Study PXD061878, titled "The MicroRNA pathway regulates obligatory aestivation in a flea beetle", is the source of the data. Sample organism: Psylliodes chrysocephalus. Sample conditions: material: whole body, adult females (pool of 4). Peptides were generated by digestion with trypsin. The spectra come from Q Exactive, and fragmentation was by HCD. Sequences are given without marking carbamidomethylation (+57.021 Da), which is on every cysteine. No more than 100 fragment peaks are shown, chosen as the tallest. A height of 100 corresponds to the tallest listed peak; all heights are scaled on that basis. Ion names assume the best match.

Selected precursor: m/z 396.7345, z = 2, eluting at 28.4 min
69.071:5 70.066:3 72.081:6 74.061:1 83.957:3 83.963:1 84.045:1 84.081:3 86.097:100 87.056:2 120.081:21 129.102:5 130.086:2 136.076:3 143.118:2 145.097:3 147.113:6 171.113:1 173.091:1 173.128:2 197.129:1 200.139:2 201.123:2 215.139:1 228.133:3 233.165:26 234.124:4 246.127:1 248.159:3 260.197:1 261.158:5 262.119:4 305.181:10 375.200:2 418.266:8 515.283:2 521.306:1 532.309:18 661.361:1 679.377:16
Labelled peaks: 86.097 = L/I immonium | 233.165 = a2+ | 120.081 = F immonium | 532.309 = y5+ | 679.377 = y6+ | 305.181 = y3+ | 418.266 = y4+ | 147.113 = y1+ | 129.102 = y1-H2O+ | 261.158 = b2+ | 262.119 = internal FN | 234.124 = internal FN-CO | 248.159 = y2+ | 228.133 = internal NL | 84.081 = K-NH3 immonium | 515.283 = y5-NH3+ | 200.139 = internal NL-CO | 87.056 = N immonium | 143.118 = internal LG-CO | 375.200 = b3+ | 201.123 = y4-NH3++ | 130.086 = y1-NH3+ | 171.113 = internal LG | 74.061 = T immonium | 661.361 = y6-H2O+
Peptide call: IFNLGTK
Chance of being right: 99%
Modifications: none; Backbone bonds with an ion: 6 of 6; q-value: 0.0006; From protein: Larval cuticle protein LCP-30 (PSYICH_LOCUS6079, A0A9P0CK20); Species: Psylliodes chrysocephalus; Precursor neutral mass: 791.454 Da; Stretches of unproven order: none